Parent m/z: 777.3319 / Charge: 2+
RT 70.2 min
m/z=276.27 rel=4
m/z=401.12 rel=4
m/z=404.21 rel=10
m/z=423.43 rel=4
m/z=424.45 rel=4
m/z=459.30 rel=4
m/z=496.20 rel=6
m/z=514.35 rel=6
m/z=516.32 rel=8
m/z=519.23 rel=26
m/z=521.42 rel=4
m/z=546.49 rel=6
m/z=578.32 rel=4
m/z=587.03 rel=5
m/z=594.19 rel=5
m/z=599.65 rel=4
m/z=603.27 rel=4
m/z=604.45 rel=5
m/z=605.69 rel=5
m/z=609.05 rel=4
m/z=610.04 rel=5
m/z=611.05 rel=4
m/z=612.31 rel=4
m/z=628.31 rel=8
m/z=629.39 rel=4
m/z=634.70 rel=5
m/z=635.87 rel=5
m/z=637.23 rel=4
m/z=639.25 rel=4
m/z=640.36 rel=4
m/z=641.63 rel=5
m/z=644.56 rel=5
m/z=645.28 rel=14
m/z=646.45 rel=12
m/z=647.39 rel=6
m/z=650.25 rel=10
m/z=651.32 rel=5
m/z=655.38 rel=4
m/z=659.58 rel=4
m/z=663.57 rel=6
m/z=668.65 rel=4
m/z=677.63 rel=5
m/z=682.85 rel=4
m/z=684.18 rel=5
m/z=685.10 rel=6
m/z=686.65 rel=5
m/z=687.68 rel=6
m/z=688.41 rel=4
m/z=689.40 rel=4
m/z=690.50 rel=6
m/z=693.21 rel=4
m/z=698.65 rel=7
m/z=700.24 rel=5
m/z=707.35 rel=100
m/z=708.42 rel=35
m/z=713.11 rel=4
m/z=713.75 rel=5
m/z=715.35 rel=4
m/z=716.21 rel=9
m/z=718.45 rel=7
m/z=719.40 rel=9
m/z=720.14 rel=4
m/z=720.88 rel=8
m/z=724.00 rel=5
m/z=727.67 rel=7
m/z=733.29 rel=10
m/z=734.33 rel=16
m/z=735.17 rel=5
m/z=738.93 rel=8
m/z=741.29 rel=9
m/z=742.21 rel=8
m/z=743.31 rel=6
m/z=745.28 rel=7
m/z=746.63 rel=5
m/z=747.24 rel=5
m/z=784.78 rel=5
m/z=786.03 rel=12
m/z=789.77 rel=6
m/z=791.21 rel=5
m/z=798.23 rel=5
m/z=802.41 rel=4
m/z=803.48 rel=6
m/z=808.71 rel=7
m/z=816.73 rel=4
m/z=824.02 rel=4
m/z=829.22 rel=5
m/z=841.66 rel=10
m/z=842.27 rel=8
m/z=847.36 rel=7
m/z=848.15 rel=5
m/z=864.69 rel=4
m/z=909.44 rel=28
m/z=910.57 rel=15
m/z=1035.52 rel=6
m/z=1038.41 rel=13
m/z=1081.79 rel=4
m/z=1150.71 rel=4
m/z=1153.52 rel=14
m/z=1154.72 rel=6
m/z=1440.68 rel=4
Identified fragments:
276.27 → y_2
404.21 → y_3
519.23 → y_4
650.25 → y_5
707.35 → y_6
909.44 → y_8
1038.41 → y_9
1153.52 → y_10
401.12 → b_4
516.32 → b_5
645.28 → b_6
847.36 → b_8
1035.52 → b_10
689.40 → y_6-H2O
651.32 → y_5 iso1
708.42 → y_6 iso1
910.57 → y_8 iso1
Hits:
1. ISAEDEMAGMDQTR	confident
Mods: none
Chemical formula: C60H100N18O26S2
Calculated mass: 1552.6498 Da
Error: -0.3 ppm
Share of listed intensity explained: 39%
Bonds covered: 8 of 13
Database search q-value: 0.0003
Measured neutral mass: 1552.649 Da
Residues whose order the peaks leave open: I1-E4, M7-A8, T13-R14

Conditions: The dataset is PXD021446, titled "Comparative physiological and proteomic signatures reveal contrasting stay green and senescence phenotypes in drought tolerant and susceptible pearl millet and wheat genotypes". Organisms in this study: Triticum aestivum and [Pennisetum] glaucum subsp. monodii. Sample details: extract: total protein, SDS-PAGE pre-fractionated, in-gel tryptic digest. Protease used: trypsin. Peptides were fragmented with CID and the spectra were recorded on LTQ Orbitrap Elite. MS2 resolution: low (0.5 m/z tolerance).